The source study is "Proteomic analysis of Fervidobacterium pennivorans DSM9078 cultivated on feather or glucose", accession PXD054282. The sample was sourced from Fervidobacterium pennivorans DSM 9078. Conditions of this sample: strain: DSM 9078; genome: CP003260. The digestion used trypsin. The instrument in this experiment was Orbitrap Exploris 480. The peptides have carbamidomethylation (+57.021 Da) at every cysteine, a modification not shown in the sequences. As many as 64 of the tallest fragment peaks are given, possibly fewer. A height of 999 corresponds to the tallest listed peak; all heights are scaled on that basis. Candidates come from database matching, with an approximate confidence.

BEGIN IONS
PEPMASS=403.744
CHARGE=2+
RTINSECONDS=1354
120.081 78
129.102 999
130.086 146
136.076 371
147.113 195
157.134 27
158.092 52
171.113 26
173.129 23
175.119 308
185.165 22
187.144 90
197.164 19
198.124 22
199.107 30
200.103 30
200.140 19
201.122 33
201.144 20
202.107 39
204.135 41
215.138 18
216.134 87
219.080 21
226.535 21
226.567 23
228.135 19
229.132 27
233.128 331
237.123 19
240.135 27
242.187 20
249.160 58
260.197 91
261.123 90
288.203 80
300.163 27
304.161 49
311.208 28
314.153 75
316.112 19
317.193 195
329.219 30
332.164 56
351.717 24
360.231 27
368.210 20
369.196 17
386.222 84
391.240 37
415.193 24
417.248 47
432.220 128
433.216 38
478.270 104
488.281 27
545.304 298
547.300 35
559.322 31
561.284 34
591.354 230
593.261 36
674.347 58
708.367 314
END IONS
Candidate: SKLSMLK
Probability correct: 99%
Mods: none
Theoretical neutral mass: 805.4732 Da
Matched intensity: 37%
Species: Fervidobacterium pennivorans
Neutral mass: 805.473 Da
Assignments: y1-H2O at 129.102, y1-NH3 at 130.086, y1 at 147.113, b2-H2O at 198.124, b2-NH3 at 199.107, b2 at 216.134, y2-H2O at 242.187, y2 at 260.197, b3-H2O at 311.208, b3 at 329.219, y6-NH3++ at 351.717, y6++ at 360.231, y3 at 391.240, y4 at 478.270, y5 at 591.354
Probably mixed in: YIEKDAALER [z=3] - y1 at 175.119, y2 at 304.161, y3 at 417.248, y4 at 488.281, y5 at 559.322, y6 at 674.347